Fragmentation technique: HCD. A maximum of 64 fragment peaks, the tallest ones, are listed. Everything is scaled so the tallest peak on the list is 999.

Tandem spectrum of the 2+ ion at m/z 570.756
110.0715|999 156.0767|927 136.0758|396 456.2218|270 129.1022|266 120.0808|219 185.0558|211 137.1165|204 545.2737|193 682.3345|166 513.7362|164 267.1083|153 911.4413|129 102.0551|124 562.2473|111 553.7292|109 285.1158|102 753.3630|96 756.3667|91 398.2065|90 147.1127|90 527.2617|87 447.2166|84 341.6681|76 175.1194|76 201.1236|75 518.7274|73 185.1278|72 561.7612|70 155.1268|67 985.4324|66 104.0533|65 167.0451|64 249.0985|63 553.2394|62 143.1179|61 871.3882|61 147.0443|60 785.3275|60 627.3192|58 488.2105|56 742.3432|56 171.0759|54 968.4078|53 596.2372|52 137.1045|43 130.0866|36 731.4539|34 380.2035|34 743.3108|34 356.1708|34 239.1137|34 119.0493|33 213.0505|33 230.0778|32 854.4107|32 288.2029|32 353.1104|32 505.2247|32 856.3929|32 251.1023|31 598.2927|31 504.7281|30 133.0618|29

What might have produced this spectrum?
{"NN[Deamidated]GTAHFLEH": "confident, 98%"}

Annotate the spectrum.
ion	m/z
y(1)	156.0767
y(2)	285.1158
y(3)	398.2065
y(4)	545.2737
y(5)	682.3345
y(5)++	341.6681
y(6)	753.3630
y(7)	854.4107
y(8)	911.4413
y(8)++	456.2218
y(9)++	513.7362
b(2)	230.0778
b(6)	596.2372
b(7)	743.3108
b(8)	856.3929
b(9)	985.4324
y(2)-H2O	267.1083
y(4)-H2O	527.2617
y(8)-H2O++	447.2166
y(9)-H2O++	504.7281
y(9)-NH3++	505.2247
b(2)-NH3	213.0505
b(9)-NH3	968.4078
p-H2O++	561.7612
p-NH3++	562.2473
int. AHF	356.1708
imm E	102.0551
imm H	110.0715
imm F	120.0808

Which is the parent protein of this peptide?
Mitochondrial-processing peptidase subunit beta (PMPCB, O75439), residues 96 to 105.

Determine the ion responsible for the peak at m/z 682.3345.
m/z 682.3345 is due to y(5), that is, the last 5 residues (HFLEH), charge 1+.

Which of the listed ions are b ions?
b2, b6, b7, b8 and b9.